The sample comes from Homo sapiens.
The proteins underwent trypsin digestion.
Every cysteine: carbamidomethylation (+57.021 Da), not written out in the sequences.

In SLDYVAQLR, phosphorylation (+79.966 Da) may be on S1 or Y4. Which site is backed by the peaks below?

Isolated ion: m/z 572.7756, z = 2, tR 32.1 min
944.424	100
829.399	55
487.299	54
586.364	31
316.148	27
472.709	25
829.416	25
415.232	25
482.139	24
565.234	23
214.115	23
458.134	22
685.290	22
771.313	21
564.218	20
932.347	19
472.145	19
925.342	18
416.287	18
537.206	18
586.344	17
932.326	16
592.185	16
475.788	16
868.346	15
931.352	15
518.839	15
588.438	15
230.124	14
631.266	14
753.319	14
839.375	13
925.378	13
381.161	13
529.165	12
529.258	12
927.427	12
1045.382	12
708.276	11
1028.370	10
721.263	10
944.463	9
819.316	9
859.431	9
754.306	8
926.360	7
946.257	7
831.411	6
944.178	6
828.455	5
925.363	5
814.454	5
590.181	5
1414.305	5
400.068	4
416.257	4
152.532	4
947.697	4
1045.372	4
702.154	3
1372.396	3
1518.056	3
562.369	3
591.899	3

The site of modification is Y4; the peptide is SLDY(ph)VAQLR. b3 at 316.148, y6 at 829.399 and y7 at 944.424 can be matched with the modification on Y4, but not with it on S1.

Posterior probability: 0.99
Marked peaks:
mz,ion
416.26,y3
487.30,y4
586.36,y5
829.40,y6
944.42,y7
472.71,y7++
529.26,y8++
316.15,b3
458.13,int(DY(ph)V)
472.15,int(LDY(ph))
529.17,int(DY(ph)VA)